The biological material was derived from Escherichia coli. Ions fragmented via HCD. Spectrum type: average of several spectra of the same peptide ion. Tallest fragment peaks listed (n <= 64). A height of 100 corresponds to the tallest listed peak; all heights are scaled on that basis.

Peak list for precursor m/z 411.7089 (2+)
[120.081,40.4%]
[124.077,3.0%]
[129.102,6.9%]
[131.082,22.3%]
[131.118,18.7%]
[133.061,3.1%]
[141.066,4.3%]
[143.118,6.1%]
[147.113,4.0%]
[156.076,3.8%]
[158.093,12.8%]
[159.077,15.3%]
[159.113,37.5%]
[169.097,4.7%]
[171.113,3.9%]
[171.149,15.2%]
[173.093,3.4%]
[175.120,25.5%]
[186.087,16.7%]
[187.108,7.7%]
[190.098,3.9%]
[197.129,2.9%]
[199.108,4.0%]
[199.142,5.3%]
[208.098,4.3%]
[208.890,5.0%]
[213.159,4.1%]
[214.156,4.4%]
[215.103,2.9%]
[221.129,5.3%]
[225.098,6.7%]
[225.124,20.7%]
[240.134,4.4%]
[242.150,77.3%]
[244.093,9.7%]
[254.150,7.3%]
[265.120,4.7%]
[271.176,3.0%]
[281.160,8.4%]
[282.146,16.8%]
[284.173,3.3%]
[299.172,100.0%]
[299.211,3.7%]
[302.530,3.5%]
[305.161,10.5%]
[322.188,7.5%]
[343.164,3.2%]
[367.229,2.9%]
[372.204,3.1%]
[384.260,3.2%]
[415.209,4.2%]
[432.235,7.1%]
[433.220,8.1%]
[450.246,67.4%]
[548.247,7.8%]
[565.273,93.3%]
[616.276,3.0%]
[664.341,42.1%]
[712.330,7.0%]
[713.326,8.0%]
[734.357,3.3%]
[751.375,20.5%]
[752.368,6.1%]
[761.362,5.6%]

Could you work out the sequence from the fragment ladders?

Precursor neutral mass is 821.403 Da (m/z 411.7089, charge state 2+).

y ladder, read from the C-terminal end, beginning with water plus a proton (19.018):
y1 175.120: +156.102 = R
y2 322.188: +147.068 = F
y3 450.246: +128.058 = Q
y4 565.273: +115.027 = D
y5 664.341: +99.068 = V
y6 751.375: +87.034 = S
Gap from the last y ion to MH+: 71.04 = A

We match the spectrum to ASVDQFR, calculated mass 821.403 Da.

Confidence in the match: 0.99
Annotation:
175.12 y1
322.19 y2
450.25 y3
565.27 y4
664.34 y5
751.38 y6
159.08 b2
158.09 y1-NH3
305.16 y2-NH3
432.24 y3-H2O
433.22 y3-NH3
548.25 y4-NH3
141.07 b2-H2O
240.13 b3-H2O
131.08 a2
159.11 int(SV-CO)
169.10 int(SV-H2O)
187.11 int(SV)
215.10 int(VD)
244.09 int(DQ)
343.16 int(VDQ)
120.08 immonium F
752.37 y6 13C